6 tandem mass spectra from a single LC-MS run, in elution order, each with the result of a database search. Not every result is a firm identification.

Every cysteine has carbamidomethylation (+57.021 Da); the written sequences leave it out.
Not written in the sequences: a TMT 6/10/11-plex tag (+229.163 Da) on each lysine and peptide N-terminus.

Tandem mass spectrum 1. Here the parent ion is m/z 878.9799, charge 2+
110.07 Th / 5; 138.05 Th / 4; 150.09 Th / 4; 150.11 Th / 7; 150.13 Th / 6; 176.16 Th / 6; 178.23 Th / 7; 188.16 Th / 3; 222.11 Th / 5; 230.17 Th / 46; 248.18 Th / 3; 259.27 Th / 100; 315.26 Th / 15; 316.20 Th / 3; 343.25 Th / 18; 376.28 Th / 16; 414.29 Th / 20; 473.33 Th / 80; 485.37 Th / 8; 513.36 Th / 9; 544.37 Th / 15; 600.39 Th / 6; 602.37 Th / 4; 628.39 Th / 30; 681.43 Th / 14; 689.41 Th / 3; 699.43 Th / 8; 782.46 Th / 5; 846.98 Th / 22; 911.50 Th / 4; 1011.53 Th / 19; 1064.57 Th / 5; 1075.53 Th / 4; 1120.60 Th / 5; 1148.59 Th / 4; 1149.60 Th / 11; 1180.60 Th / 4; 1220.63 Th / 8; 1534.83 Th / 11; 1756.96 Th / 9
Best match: IAVDAM[Oxidation]GGDHAPK selected as M+1
Confidence: very strong, 99%
Competing matches: n/a
Residues the ladder does not order: M6-D9
Fragment matches: 376.28: y1, 473.33: y2, 544.37: y3, 681.43: y4, 343.25: b1, 414.29: b2, 513.36: b3, 628.39: b4, 699.43: b5, 1075.53: b9, 1064.57: y9-CH4SO, 782.46: b6-CH4SO, 1011.53: b9-CH4SO, 1148.59: b10-CH4SO, 315.26: a1, 485.37: a3, 600.39: a4, 110.07: immonium H, 230.17: intact tag, 1149.60: b10-CH4SO 13C

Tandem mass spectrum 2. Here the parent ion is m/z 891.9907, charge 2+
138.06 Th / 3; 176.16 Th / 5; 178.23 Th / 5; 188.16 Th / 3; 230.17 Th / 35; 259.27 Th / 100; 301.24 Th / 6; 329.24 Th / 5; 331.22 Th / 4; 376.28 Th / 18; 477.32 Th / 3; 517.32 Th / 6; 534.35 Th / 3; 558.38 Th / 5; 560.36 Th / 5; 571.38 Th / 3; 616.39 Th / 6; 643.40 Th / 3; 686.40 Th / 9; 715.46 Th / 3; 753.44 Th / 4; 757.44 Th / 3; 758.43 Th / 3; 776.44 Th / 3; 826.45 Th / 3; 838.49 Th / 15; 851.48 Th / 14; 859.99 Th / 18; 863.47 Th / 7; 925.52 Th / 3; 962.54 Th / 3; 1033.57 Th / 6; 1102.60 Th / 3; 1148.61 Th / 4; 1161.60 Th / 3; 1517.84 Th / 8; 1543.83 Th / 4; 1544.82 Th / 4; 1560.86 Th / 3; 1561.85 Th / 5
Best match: VSTVVSENDM[Oxidation]VK selected as M+1
Confidence: moderate, 70%
Competing matches: n/a
Fragment matches: 376.28: y1, 329.24: b1, 517.32: b3, 616.39: b4, 715.46: b5, 558.38: y3-CH4SO, 1102.60: y8-CH4SO, 301.24: a1, 230.17: intact tag

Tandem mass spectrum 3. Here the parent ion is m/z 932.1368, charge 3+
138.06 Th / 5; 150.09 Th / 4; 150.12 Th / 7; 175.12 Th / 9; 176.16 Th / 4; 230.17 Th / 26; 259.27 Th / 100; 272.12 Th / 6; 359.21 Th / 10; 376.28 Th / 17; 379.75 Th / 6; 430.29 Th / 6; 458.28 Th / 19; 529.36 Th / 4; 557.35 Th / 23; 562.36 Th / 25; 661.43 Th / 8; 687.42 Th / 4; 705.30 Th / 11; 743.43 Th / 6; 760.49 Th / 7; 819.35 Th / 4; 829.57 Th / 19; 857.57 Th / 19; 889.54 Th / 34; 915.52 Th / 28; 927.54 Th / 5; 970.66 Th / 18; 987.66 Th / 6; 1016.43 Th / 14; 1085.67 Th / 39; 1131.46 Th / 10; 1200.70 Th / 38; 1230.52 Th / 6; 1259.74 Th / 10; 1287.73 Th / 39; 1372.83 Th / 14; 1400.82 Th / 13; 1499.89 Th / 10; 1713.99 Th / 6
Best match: NKGVLN[Deamidated]DSIVVDM[Oxidation]NNPTCGDR selected as M+1
Confidence: strong, 85%
Competing matches: n/a
Residues the ladder does not order: N1-G3, V11-D12, M13-N14, P16-D20
Fragment matches: 175.12: y1, 705.30: y6, 819.35: y7, 379.75: b3²⁺, 857.57: b4, 970.66: b5, 1085.67: b6, 1200.70: b7, 1287.73: b8, 1400.82: b9, 1499.89: b10, 1713.99: b12, 1016.43: y9-CH4SO, 1131.46: y10-CH4SO, 1230.52: y11-CH4SO, 829.57: a4, 1259.74: a8, 1372.83: a9, 230.17: intact tag

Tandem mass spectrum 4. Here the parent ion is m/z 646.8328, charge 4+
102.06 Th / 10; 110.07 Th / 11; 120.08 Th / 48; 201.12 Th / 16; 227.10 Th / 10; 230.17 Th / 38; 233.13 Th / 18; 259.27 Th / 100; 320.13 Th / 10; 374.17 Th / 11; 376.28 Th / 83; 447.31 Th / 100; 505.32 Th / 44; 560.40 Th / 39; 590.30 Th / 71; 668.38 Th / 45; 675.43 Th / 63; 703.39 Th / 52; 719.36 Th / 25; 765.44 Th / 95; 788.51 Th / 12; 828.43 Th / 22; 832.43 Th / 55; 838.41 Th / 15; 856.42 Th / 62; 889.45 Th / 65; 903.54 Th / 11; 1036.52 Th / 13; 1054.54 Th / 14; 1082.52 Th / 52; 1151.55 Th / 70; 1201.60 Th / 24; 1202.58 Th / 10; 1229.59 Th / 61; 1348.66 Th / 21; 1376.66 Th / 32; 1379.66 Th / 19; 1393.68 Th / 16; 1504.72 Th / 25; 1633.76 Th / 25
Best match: ECLSHPEFFQEAIPYEK selected as M+2
Confidence: very strong, 99%
Competing matches: n/a
Residues the ladder does not order: E1-S4, P6-E7, A12-I13
Fragment matches: 376.28: y1, 505.32: y2, 668.38: y3, 765.44: y4, 719.36: b4, 856.42: b5, 1082.52: b7, 1229.59: b8, 1376.66: b9, 1504.72: b10, 1633.76: b11, 838.41: b5-H2O, 828.43: a5, 1201.60: a8, 1348.66: a9, 201.12: internal LS, 227.10: internal PE, 374.17: internal PEF, 102.06: immonium E, 110.07: immonium H, 120.08: immonium F, 230.17: intact tag

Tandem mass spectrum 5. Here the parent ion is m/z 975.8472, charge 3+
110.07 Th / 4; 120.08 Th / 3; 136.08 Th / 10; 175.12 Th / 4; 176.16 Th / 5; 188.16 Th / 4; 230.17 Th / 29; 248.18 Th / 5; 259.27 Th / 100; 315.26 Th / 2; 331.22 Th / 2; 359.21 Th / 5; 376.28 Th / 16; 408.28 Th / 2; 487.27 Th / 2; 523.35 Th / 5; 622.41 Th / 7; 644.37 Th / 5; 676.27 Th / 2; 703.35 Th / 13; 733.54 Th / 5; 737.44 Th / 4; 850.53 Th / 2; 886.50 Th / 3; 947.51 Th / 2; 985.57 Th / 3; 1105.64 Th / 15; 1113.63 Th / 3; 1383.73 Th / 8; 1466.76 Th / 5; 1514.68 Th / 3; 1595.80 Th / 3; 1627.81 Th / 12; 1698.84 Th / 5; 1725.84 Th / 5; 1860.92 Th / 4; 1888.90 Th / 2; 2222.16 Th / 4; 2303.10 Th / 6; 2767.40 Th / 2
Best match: KQQFDYN[Deamidated]EDAIQVLEGLEAVR selected as M+1
Confidence: strong, 85%
Competing matches: n/a
Residues the ladder does not order: K1-D5, Y6-N7, E8-D9, L14-E15, G16-V20
Fragment matches: 175.12: y1, 644.37: y6, 886.50: y8, 985.57: y9, 1113.63: y10, 1105.64: b5, 1383.73: b7, 1627.81: b9, 1698.84: b10, 120.08: immonium F, 136.08: immonium Y, 230.17: intact tag

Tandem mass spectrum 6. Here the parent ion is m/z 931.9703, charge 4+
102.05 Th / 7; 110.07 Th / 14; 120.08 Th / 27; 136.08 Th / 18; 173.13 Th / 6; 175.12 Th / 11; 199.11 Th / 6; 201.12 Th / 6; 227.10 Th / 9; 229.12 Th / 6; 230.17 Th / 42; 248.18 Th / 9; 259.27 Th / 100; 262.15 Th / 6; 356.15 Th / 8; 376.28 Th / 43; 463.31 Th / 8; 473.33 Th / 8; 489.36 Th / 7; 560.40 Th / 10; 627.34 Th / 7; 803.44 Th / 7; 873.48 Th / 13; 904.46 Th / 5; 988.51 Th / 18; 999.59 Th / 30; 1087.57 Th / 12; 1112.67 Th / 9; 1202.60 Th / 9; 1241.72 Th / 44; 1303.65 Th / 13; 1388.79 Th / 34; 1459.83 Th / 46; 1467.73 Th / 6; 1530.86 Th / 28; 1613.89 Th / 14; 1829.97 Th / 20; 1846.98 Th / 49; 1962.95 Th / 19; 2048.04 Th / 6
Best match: EKAPDIEFAATTDPEEAFTDVDFVMAHIR selected as M+1
Confidence: strong, 90%
Competing matches: n/a
Residues the ladder does not order: E1-D5, T11-F18, F23-V24, M25-I28
Fragment matches: 175.12: y1, 627.34: y5, 873.48: y7, 988.51: y8, 1087.57: y9, 1202.60: y10, 1303.65: y11, 999.59: b5, 1112.67: b6, 1241.72: b7, 1388.79: b8, 1459.83: b9, 1530.86: b10, 1613.89: b11-H2O, 1829.97: b13-H2O, 199.11: internal PE-CO, 201.12: internal DI-CO, 227.10: internal PE, 229.12: internal DI, 356.15: internal PEE, 102.05: immonium E, 110.07: immonium H, 120.08: immonium F, 230.17: intact tag

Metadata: Source organism: Bacillus subtilis PY79. The sample: strain: PY79; material: mature spores; extract: high pH reversed-phase peptide fraction; fraction: 3. enzyme=trypsin. The measurements were made on Orbitrap Fusion.